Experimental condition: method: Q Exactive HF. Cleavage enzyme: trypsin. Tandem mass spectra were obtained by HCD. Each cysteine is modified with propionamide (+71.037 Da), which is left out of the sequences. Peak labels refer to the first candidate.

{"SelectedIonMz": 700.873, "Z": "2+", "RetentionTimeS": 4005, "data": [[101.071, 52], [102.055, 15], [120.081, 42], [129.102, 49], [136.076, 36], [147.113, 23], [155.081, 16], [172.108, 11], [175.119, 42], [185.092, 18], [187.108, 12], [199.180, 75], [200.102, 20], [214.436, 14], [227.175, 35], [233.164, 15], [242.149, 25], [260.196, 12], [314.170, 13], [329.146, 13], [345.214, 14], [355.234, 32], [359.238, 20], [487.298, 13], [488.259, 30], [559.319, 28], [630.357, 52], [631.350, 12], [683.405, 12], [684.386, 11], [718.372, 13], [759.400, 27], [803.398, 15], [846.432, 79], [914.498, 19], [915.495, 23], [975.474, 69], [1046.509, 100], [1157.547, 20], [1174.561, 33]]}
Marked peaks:
| m/z | ion |
|---|---|
| 1046.509 | y10 |
| 846.432 | y8 |
| 199.180 | a2 |
| 975.474 | y9 |
| 630.357 | y6 |
| 101.071 | immonium Q |
| 175.119 | y1 |
| 227.175 | b2 |
| 1174.561 | y11 |
| 355.234 | b3 |
| 559.319 | y5 |
| 759.400 | y7 |
| 242.149 | internal LQ |
| 359.238 | y3 |
| 200.102 | internal QA |
| 1157.547 | y11-NH3 |
| 102.055 | immonium E |
| 314.170 | internal EAI |
| 329.146 | internal QAE |
| 172.108 | internal QA-CO |
Putative peptide: LLQAESEAAEAIR (near certain, 99%)
Monoisotopic mass: 1399.7307 Da; Share of listed intensity explained: 66%; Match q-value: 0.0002; Residues whose order the peaks leave open: A9-E10, A11-I12